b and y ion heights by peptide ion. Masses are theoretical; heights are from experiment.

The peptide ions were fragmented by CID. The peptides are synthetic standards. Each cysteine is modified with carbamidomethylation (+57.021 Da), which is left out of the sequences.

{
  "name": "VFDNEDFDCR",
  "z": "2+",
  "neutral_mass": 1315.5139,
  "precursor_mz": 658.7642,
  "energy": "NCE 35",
  "mz_values": [247.1441, 335.1496, 356.6396, 362.1711, 450.1765, 476.2140, 478.1823, 535.6958, 597.2449, 605.2566, 609.2300, 712.2719, 720.2835, 841.3145, 867.3519, 955.3574, 982.3788, 1070.3844, 1142.4095, 1217.4528],
  "intensity_values": [0.200, 0.410, 0.030, 0.130, 0.380, 0.080, 0.030, 0.060, 0.320, 0.280, 0.260, 0.700, 0.130, 0.220, 0.080, 0.300, 0.200, 1.000, 0.020, 0.050],
  "assignment": ["b2", "y2", "y5^2+", "b3", "y3", "b4", "y7^2+", "y8^2+", "y4", "b5", "y9^2+", "y5", "b6", "y6", "b7", "y7", "b8", "y8", "b9", "y9"]
}

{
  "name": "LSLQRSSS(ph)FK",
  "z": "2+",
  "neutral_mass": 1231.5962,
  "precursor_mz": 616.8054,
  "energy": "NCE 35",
  "mz_values": [201.1234, 294.1812, 299.6872, 314.2074, 318.1255, 343.2032, 386.7192, 396.1760, 442.2660, 460.2053, 461.1796, 470.2184, 516.7473, 543.7526, 548.2116, 560.2634, 598.3671, 635.2437, 685.3992, 772.4312, 791.3447, 919.4033, 939.4296, 1032.4874, 1086.4979, 1119.5194],
  "intensity_values": [0.040, 0.650, 0.020, 0.030, 0.010, 0.040, 0.020, 0.010, 0.100, 0.050, 0.120, 0.150, 0.370, 0.160, 0.100, 0.410, 1.000, 0.130, 0.320, 0.140, 0.150, 0.040, 0.020, 0.070, 0.050, 0.010],
  "assignment": ["b2", "y2", "b5^2+", "b3", "y5^2+", "b6^2+", "b7^2+", "y6^2+", "b4", "y7^2+", "y3", "b8^2+", "y8^2+", "b9^2+", "y4", "y9^2+", "b5", "y5", "b6", "b7", "y6", "y7", "b8", "y8", "b9", "y9"]
}

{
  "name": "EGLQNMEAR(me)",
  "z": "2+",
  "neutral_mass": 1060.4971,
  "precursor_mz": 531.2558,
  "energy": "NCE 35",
  "mz_values": [187.0713, 189.1346, 260.1717, 300.1554, 317.6525, 381.6818, 389.2143, 428.2140, 438.2238, 466.7346, 520.2548, 542.2569, 634.2977, 673.2974, 762.3563, 802.3400, 873.3771, 875.4404],
  "intensity_values": [0.030, 0.290, 0.410, 0.060, 0.040, 0.240, 0.740, 0.100, 0.220, 0.070, 0.560, 0.020, 1.000, 0.050, 0.240, 0.060, 0.120, 0.020],
  "assignment": ["b2", "y1", "y2", "b3", "y5^2+", "y6^2+", "y3", "b4", "y7^2+", "y8^2+", "y4", "b5", "y5", "b6", "y6", "b7", "b8", "y7"]
}

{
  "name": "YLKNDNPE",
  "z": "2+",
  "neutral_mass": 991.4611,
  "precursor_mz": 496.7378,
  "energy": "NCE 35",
  "mz_values": [245.1132, 277.1547, 359.1561, 374.6848, 405.2496, 415.2061, 423.2112, 474.1831, 519.2925, 588.2260, 634.3195, 716.3210, 748.3624, 829.4050],
  "intensity_values": [1.000, 0.250, 0.080, 0.050, 0.030, 0.120, 0.120, 0.090, 0.030, 0.040, 0.100, 0.880, 0.800, 0.050],
  "assignment": ["y2", "b2", "y3", "b6^2+", "b3", "y7^2+", "b7^2+", "y4", "b4", "y5", "b5", "y6", "b6", "y7"]
}

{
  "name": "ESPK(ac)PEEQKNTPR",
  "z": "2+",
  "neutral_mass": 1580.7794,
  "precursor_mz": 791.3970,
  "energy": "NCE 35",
  "mz_values": [272.1717, 373.2194, 484.2402, 487.2623, 549.7805, 615.3573, 634.8333, 683.3597, 726.8757, 743.4158, 839.3781, 872.4584, 1001.5010, 1095.5317, 1098.5538, 1268.6593, 1310.6223],
  "intensity_values": [0.030, 0.020, 0.040, 0.040, 0.090, 0.030, 0.020, 1.000, 0.200, 0.080, 0.010, 0.050, 0.010, 0.010, 0.590, 0.010, 0.020],
  "assignment": ["y2", "y3", "b4", "y4", "y9^2+", "y5", "y10^2+", "y11^2+", "y12^2+", "y6", "b7", "y7", "y8", "b9", "y9", "y10", "b11"]
}

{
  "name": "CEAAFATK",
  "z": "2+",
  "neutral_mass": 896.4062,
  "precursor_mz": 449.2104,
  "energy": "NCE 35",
  "mz_values": [147.1128, 248.1605, 290.0805, 304.6738, 319.1976, 361.1176, 432.1548, 466.2660, 537.3031, 579.2231, 608.3402, 650.2603, 737.3828, 751.3079],
  "intensity_values": [0.030, 0.070, 0.330, 0.010, 0.150, 0.190, 0.090, 0.220, 0.280, 0.030, 1.000, 0.030, 0.050, 0.020],
  "assignment": ["y1", "y2", "b2", "y6^2+", "y3", "b3", "b4", "y4", "y5", "b5", "y6", "b6", "y7", "b7"]
}

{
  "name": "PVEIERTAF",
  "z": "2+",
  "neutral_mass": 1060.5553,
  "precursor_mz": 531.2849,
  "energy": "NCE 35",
  "mz_values": [166.0863, 197.1284, 237.1234, 326.1711, 362.7030, 413.2269, 439.2551, 448.7455, 482.7585, 494.2722, 568.2977, 623.3148, 724.3988, 736.3988, 825.4465, 865.4414, 896.4836, 964.5098],
  "intensity_values": [0.050, 0.270, 0.020, 0.240, 0.060, 0.100, 0.210, 0.420, 0.010, 0.110, 0.040, 0.310, 0.060, 0.370, 0.050, 1.000, 0.130, 0.100],
  "assignment": ["y1", "b2", "y2", "b3", "b6^2+", "b7^2+", "b4", "b8^2+", "y8^2+", "y4", "b5", "y5", "b6", "y6", "b7", "y7", "b8", "y8"]
}

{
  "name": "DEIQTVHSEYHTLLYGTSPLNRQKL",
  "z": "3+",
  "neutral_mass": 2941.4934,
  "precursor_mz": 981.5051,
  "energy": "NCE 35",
  "mz_values": [358.1609, 388.2554, 434.7718, 455.7169, 478.2878, 486.2195, 528.8116, 544.3566, 557.3224, 587.2672, 638.8541, 658.3995, 670.2993, 686.3356, 695.3961, 720.8231, 751.9381, 771.4835, 777.3652, 802.4620, 823.3945, 833.9072, 868.5363, 870.9914, 910.4265, 915.4388, 943.9496, 952.5231, 955.5684, 994.4734, 1017.0444, 1037.9895, 1039.4691, 1056.6160, 1060.5604, 1086.5159, 1113.6375, 1129.0898, 1143.0579, 1178.6240, 1200.0793, 1202.5323, 1229.1478, 1276.7008, 1278.1299, 1293.1771, 1339.5913, 1342.1592, 1349.7192, 1389.7849, 1414.2405, 1502.8689, 1553.7230],
  "intensity_values": [0.030, 0.010, 0.010, 0.010, 0.010, 0.020, 0.010, 0.020, 0.040, 0.040, 0.070, 0.050, 0.060, 0.050, 0.050, 0.100, 0.040, 0.030, 0.210, 0.060, 0.100, 0.180, 0.410, 0.110, 0.050, 0.110, 0.290, 0.150, 0.150, 0.030, 0.120, 0.030, 0.070, 0.080, 0.290, 0.030, 0.260, 1.000, 0.020, 0.270, 0.020, 0.060, 0.330, 0.200, 0.200, 0.020, 0.030, 0.030, 0.020, 0.070, 0.030, 0.020, 0.020],
  "assignment": ["b3", "y3", "y7^2+", "b8^2+", "y8^2+", "b4", "y9^2+", "y4", "y10^2+", "b5", "y11^2+", "y5", "b11^2+", "b6", "y12^2+", "b12^2+", "y13^2+", "y6", "b13^2+", "y14^2+", "b7", "b14^2+", "y7", "y15^2+", "b8", "b15^2+", "b16^2+", "y16^2+", "y8", "b17^2+", "y17^2+", "b18^2+", "b9", "y9", "y18^2+", "b19^2+", "y10", "y19^2+", "b20^2+", "y20^2+", "b21^2+", "b10", "y21^2+", "y11", "b22^2+", "y22^2+", "b11", "b23^2+", "y23^2+", "y12", "y24^2+", "y13", "b13"]
}

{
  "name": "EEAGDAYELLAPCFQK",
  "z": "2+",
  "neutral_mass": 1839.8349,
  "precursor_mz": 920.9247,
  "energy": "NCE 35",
  "mz_values": [422.2398, 573.2151, 582.2704, 679.3232, 736.2784, 750.3604, 791.8821, 863.4444, 865.3210, 976.5284, 978.4051, 1091.4891, 1105.5710, 1162.5262, 1268.6344, 1339.6715, 1419.6096, 1454.6985, 1511.7198, 1566.6781, 1694.7367],
  "intensity_values": [0.020, 0.020, 0.020, 1.000, 0.040, 0.690, 0.020, 0.210, 0.050, 0.150, 0.080, 0.320, 0.150, 0.470, 0.110, 0.050, 0.010, 0.010, 0.020, 0.010, 0.020],
  "assignment": ["y3", "b6", "y4", "y5", "b7", "y6", "y14^2+", "y7", "b8", "y8", "b9", "b10", "y9", "b11", "y10", "y11", "b13", "y12", "y13", "b14", "b15"]
}

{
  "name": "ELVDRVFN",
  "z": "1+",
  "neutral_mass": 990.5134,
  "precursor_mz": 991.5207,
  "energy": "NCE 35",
  "mz_values": [457.2293, 535.2987, 650.3256, 749.3940, 862.4781],
  "intensity_values": [0.030, 1.000, 0.080, 0.020, 0.210],
  "assignment": ["b4", "y4", "y5", "y6", "y7"]
}

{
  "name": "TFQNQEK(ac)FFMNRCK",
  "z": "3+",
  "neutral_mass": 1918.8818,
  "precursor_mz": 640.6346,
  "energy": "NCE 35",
  "mz_values": [249.1234, 428.2018, 463.2446, 501.7361, 586.7888, 606.7878, 619.2834, 651.3101, 715.3394, 729.3295, 772.3608, 836.3901, 887.3954, 909.9244],
  "intensity_values": [0.050, 0.010, 0.010, 0.020, 0.040, 0.110, 0.180, 0.040, 0.030, 0.020, 0.330, 1.000, 0.010, 0.020],
  "assignment": ["b2", "y6^2+", "y3", "y7^2+", "y8^2+", "b9^2+", "b5", "y9^2+", "y10^2+", "b11^2+", "y11^2+", "y12^2+", "b13^2+", "y13^2+"]
}

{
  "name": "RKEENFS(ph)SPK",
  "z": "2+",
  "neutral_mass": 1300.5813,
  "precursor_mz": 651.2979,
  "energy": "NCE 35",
  "mz_values": [244.1656, 285.2033, 323.1358, 331.1976, 380.1573, 402.7036, 414.2459, 486.2028, 498.1960, 509.1999, 529.7188, 543.2885, 573.2474, 645.2643, 657.3315, 759.3073, 804.3999, 888.3499, 971.3983, 1017.3925, 1058.4303, 1145.4874, 1155.4830],
  "intensity_values": [0.650, 0.920, 0.060, 0.650, 0.040, 0.020, 0.460, 0.450, 0.140, 0.090, 0.390, 1.000, 0.110, 0.050, 0.130, 0.580, 0.550, 0.200, 0.230, 0.260, 0.450, 0.050, 0.110],
  "assignment": ["y2", "b2", "y5^2+", "y3", "y6^2+", "b6^2+", "b3", "b7^2+", "y4", "y8^2+", "b8^2+", "b4", "y9^2+", "y5", "b5", "y6", "b6", "y7", "b7", "y8", "b8", "y9", "b9"]
}

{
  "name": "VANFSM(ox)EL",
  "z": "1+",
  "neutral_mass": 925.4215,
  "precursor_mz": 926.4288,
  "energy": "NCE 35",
  "mz_values": [285.1557, 408.1799, 432.2242, 495.2119, 519.2562, 642.2803, 666.2916, 756.3232, 795.3342, 827.3604],
  "intensity_values": [0.010, 0.190, 0.080, 0.340, 0.070, 0.290, 0.450, 0.540, 1.000, 0.070],
  "assignment": ["b3", "y3", "b4", "y4", "b5", "y5", "b6", "y6", "b7", "y7"]
}